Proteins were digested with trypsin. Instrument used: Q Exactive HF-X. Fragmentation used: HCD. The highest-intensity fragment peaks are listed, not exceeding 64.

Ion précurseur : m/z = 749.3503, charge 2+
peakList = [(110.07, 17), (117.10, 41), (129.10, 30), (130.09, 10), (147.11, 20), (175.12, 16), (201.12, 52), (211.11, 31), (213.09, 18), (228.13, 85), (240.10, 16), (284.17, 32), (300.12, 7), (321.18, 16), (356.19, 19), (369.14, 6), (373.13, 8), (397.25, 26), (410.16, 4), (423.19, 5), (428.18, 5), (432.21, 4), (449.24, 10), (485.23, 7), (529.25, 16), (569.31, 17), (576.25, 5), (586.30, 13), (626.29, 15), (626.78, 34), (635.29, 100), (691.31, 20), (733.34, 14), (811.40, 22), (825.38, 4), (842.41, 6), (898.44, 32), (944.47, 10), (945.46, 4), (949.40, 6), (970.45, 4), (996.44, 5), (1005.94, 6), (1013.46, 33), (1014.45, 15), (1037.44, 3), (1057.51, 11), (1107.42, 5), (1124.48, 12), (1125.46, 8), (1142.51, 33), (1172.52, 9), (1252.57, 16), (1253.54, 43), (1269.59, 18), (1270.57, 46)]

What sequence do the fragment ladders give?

Precursor record: m/z 749.3503 | charge 2+ | neutral mass 1496.686 Da.

From a start of water plus a proton (19.018), the y ions read from the C-terminal end:
y1 147.11: +128.09 = K
y3 321.18: +174.07 = tentatively S + S
y4 449.24: +128.06 = Q
y5 586.30: +137.06 = H
y7 842.41: +256.11 = tentatively Q + Q
y9 1057.51: +215.10 = possibly N + T, or Q + S (order not shown)
y10 1172.52: +115.01 = D
y11 1269.59: +97.07 = P
Whole peptide (MH+) minus the last y ion: 228.10 = possibly D + L/I, or E + V, or M + P, or N + N (order not shown)

Reading, N- to C-terminus: (228.10 Da)PD(215.10 Da)(256.11 Da)HQ(174.07 Da)K (unresolved stretches are given as masses).

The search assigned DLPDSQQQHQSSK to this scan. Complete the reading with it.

The gap of 228.10 is DL, calculated 228.111.
The gap of 215.10 is SQ, calculated 215.091.
The gap of 256.11 is QQ, calculated 256.117.
The gap of 174.07 is SS, calculated 174.064.
Whole peptide: calculated 1496.686 Da, measured 1496.686.

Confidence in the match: 99%
Annotated peaks: 110.07 = H immonium; 129.10 = y1-H2O; 130.09 = y1-NH3; 147.11 = y1; 201.12 = a2; 211.11 = b2-H2O; 300.12 = PDS internal; 321.18 = y3; 423.19 = b4-H2O; 428.18 = PDSQ internal; 432.21 = y4-NH3; 449.24 = y4; 529.25 = y9^2+; 586.30 = y5; 626.29 = y11-H2O^2+; 626.78 = y11-NH3^2+; 635.29 = y11^2+; 825.38 = y7-NH3; 842.41 = y7; 1057.51 = y9; 1172.52 = y10; 1252.57 = y11-NH3; 1269.59 = y11